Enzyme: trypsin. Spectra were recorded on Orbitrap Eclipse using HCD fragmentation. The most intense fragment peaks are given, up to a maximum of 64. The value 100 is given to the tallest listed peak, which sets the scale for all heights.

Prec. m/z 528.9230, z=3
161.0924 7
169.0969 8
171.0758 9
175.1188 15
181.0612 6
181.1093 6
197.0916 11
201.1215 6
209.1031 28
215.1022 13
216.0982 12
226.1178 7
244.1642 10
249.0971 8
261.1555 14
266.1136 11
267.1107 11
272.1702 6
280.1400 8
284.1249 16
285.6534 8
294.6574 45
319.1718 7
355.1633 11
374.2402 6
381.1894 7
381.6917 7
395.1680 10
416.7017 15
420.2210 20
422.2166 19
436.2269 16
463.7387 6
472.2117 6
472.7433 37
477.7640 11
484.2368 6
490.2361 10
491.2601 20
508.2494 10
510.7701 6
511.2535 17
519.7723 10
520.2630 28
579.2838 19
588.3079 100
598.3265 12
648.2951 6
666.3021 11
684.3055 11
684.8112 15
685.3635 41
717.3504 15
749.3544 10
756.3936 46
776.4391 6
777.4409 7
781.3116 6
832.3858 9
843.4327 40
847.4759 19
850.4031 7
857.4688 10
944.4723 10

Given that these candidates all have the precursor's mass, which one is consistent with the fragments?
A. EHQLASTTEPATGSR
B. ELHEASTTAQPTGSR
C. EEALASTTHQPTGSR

The answer is A.

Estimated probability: 0.99
Peak assignments: 175.12 y(1) | 319.17 y(3) | 420.22 y(4) | 491.26 y(5) | 588.31 y(6) | 294.66 y(6)++ | 717.35 y(7) | 267.11 b(2) | 395.17 b(3) | 508.25 b(4) | 579.28 b(5) | 285.65 y(6)-H2O++ | 249.10 b(2)-H2O | 490.24 b(4)-H2O | 749.35 b(7)-H2O | 850.40 b(8)-H2O